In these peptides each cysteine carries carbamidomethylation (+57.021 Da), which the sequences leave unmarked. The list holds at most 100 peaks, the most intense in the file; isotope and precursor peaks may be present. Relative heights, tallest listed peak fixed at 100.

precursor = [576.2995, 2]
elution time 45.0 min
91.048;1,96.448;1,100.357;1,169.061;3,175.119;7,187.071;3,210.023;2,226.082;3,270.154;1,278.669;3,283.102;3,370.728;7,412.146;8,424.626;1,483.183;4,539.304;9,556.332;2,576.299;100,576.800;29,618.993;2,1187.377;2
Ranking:
  AN(-17.03)GGEALPQRR (confidence 0.75)
Fragment annotation:
m/z 576.299: p 2+
m/z 576.800: p 2+ isotope
m/z 539.304: y4-NH3
m/z 412.146: b5
m/z 175.119: y1
m/z 370.728: y6 2+
m/z 483.183: b6
m/z 283.102: b4
m/z 187.071: int. GE
m/z 226.082: b3
m/z 169.061: b2
m/z 556.332: y4

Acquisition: The study's record names Leishmania tarentolae and Trypanosoma cruzi cruzi. Digestion was done with trypsin. The data come from Q Exactive.